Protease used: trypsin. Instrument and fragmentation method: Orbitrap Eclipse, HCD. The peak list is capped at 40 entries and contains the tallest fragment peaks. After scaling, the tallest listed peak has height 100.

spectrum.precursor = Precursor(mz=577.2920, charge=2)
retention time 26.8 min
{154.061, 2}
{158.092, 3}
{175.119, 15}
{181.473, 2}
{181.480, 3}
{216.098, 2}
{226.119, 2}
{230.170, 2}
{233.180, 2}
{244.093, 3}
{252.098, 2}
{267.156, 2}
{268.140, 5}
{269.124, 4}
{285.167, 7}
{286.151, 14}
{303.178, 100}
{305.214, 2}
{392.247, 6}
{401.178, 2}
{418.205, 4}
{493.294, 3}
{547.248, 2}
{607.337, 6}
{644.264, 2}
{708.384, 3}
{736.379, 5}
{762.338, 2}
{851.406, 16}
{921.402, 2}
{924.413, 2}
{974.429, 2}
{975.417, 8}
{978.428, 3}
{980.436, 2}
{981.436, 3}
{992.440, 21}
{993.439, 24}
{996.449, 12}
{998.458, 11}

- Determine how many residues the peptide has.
  Peptide length = 7 residues.

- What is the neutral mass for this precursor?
  Mass (neutral) 1152.569 Da, computed as (m/z − 1.00728) × 2.

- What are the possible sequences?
  (tmtpro)-STNEDQR (near certain, 99%)

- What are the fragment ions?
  [(158.092, "y1-NH3"), (175.119, "y1"), (216.098, "internal TN"), (244.093, "internal NE"), (285.167, "y2-H2O"), (286.151, "y2-NH3"), (303.178, "y2"), (305.214, "intact tag"), (392.247, "b1"), (401.178, "y3-NH3"), (418.205, "y3"), (493.294, "b2"), (547.248, "y4"), (607.337, "b3"), (644.264, "y5-NH3"), (708.384, "a4"), (736.379, "b4"), (762.338, "y6"), (851.406, "b5")]

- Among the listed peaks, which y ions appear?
  y1, y2, y3, y4 and y6.